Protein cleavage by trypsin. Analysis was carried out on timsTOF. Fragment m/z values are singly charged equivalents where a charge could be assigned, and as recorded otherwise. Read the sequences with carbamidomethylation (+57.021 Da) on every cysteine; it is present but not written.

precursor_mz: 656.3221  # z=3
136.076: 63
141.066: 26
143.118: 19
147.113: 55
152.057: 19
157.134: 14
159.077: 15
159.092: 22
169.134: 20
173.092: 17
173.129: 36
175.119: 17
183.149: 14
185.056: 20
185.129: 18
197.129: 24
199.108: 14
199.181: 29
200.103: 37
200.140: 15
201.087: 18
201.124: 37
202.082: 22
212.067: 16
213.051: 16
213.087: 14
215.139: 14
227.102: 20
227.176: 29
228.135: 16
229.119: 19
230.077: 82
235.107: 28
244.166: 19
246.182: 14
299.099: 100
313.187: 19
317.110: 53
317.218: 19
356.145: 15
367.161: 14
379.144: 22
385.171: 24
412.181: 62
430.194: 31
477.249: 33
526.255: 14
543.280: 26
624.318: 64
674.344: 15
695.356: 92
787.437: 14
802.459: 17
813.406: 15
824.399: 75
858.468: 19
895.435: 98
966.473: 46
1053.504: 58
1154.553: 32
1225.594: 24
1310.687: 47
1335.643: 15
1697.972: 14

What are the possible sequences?
1. DNSIIAQATSAAEAFCAVK - 99%

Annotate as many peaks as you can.
int SA-H2O	141.066
y1	147.113
int IA-CO	157.134
int SA	159.077
int AT	173.092
int SI-CO	173.129
int IA	185.129
int II-CO	199.181
int AQ	200.103
int AE	201.087
int SI	201.124
a2	202.082
b2-H2O	212.067
b2-NH3	213.051
int II	227.176
b2	230.077
y2	246.182
b3-H2O	299.099
int IAQ	313.187
b3	317.110
y3	317.218
int AFC	379.144
b4-H2O	412.181
b4	430.194
y4	477.249
b5-NH3	526.255
b5	543.280
y5	624.318
y6	695.356
b8	813.406
y7	824.399
y8	895.435
y9	966.473
y10	1053.504
y11	1154.553
y12	1225.594
y13-H2O	1335.643

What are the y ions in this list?
y1, y2, y3, y4, y5, y6, y7, y8, y9, y10, y11 and y12.

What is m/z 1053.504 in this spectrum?
m/z: 1053.504 | Ion: y10 | Description: the last 10 residues (SAAEAFCAVK), charge 1+

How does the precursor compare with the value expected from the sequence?
Using the theoretical m/z of 656.3228, one obtains an error of -1.1 ppm.